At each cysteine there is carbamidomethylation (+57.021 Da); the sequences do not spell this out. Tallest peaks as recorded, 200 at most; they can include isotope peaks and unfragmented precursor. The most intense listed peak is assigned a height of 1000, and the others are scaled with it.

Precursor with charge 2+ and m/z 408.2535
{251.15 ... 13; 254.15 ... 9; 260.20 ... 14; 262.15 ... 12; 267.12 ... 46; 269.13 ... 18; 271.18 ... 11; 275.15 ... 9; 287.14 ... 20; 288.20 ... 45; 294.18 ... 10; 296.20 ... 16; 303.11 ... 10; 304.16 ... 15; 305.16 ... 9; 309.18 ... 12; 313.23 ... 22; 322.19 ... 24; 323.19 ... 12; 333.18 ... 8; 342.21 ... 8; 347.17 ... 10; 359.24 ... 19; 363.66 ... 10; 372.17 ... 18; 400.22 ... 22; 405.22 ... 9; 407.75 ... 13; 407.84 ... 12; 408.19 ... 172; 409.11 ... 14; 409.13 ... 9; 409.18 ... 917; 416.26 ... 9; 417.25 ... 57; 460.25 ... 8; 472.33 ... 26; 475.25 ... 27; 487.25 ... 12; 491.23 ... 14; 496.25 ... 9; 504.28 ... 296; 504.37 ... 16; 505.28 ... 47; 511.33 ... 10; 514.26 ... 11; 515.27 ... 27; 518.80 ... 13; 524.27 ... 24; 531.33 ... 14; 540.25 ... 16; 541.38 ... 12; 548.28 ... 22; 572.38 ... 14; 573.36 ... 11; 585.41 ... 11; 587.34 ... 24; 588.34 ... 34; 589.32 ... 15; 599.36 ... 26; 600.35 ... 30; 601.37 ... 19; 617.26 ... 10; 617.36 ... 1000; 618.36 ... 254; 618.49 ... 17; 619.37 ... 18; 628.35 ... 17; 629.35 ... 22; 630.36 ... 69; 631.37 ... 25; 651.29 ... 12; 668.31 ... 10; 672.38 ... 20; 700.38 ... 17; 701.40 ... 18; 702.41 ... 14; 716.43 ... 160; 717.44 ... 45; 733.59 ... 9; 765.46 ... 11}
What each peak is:
| m/z | ion |
|---|---|
| 288.20 | y2 |
| 417.25 | y3 |
| 504.28 | y4 |
| 617.36 | y5 |
| 309.18 | y5^2 |
| 716.43 | y6 |
| 271.18 | y2-NH3 |
| 400.22 | y3-NH3 |
| 599.36 | y5-H2O |
| 505.28 | y4 13C |
| 618.36 | y5 13C |
| 619.37 | y5 13C2 |
Peptide candidates: {"VVLSEIR": "99%"}
Modifications: none
Explained intensity: 47%
Taxon: Myxococcus xanthus

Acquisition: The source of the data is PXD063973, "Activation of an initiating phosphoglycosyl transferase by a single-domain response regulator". The sample material stems from Myxococcus xanthus DK 1622. Recorded for this sample: strain: DK1622 background; material: cells. Proteins were cut into peptides with trypsin. Measured on Orbitrap Exploris 480 (HCD).